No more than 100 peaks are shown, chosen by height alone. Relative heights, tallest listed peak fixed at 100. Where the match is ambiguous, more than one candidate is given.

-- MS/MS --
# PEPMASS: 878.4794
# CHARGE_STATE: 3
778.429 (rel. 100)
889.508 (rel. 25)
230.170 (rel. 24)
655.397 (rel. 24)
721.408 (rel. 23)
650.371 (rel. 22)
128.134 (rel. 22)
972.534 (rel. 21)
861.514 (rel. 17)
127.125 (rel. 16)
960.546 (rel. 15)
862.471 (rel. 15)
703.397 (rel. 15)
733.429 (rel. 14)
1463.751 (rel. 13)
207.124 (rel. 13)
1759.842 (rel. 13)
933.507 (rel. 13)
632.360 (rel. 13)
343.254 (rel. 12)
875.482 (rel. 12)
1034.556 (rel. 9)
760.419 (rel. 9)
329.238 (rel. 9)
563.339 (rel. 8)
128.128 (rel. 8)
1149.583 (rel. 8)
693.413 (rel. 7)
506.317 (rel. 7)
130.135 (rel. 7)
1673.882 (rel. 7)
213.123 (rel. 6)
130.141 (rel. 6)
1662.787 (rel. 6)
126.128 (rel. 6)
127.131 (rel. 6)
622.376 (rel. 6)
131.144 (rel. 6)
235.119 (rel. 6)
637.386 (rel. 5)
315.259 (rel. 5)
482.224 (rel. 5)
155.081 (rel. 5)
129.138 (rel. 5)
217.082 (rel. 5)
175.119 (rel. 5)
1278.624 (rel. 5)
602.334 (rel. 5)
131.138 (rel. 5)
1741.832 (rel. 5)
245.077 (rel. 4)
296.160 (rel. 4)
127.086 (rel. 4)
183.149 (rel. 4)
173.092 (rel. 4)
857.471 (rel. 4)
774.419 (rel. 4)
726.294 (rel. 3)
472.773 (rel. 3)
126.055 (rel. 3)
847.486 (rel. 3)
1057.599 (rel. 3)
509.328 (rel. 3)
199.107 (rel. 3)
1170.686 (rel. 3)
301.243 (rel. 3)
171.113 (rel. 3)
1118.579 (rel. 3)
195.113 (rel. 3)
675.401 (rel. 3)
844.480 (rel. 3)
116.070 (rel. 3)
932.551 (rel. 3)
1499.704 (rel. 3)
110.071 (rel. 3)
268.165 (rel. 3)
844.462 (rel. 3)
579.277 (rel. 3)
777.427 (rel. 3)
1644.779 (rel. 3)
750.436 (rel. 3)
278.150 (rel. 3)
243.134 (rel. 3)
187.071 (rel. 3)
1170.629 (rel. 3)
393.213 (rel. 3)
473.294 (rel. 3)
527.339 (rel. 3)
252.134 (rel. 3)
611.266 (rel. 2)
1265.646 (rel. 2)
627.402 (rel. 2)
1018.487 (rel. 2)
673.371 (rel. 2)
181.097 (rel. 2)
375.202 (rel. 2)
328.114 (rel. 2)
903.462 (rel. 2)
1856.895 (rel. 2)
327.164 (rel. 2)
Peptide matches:
1) [+229.1629]-VPTQPHAPIPTFGQTIQTTVDR	firm, 99%
Chemical formula: C115[13C]4H190N31[15N]O35
Calculated monoisotopic mass: 2632.4176 Da
Precursor mass error: -0.5 ppm
From protein: Laminin subunit alpha-3 (LAMA3, Q16787)
Residues: 2611-2632
Taxon: Homo sapiens
Residues whose order the peaks leave open: P2-T3, P5-H6, P10-T11, G13-Q14, T15-Q17, V20-D21
Peak identities: 110.071 is imm. H, 126.128 is reporter ion, 127.125 is reporter ion, 127.131 is reporter ion, 128.128 is reporter ion, 128.134 is reporter ion, 129.138 is reporter ion, 130.135 is reporter ion, 130.141 is reporter ion, 131.138 is reporter ion, 131.144 is reporter ion, 175.119 is y1, 195.113 is y3^2, 230.170 is intact tag, 296.160 is y5^2, 301.243 is a1, 327.164 is int(PTQ), 329.238 is b1, 509.328 is b3-H2O, 527.339 is b3, 627.402 is a4, 637.386 is b4-H2O, 655.397 is b4, 778.429 is b13-NH3^2, 861.514 is a6, 889.508 is b6, 932.551 is a7, 933.507 is y8, 960.546 is b7, 1057.599 is b8, 1118.579 is y10, 1170.686 is b9, 1265.646 is y11, 1463.751 is y13, 1673.882 is y15

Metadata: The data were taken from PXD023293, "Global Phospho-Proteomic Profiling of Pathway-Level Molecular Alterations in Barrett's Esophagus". The sample analysed here came from Homo sapiens. The sample: material: esophageal biopsy; multiplexed: Barrett's esophagus, paired adjacent normal and non-Barrett's control biopsies. Cleaved with trypsin. Spectra from Q Exactive HF-X. Peaks come from MaxQuant's processed lists, in which most multiply charged fragments are given as 1+.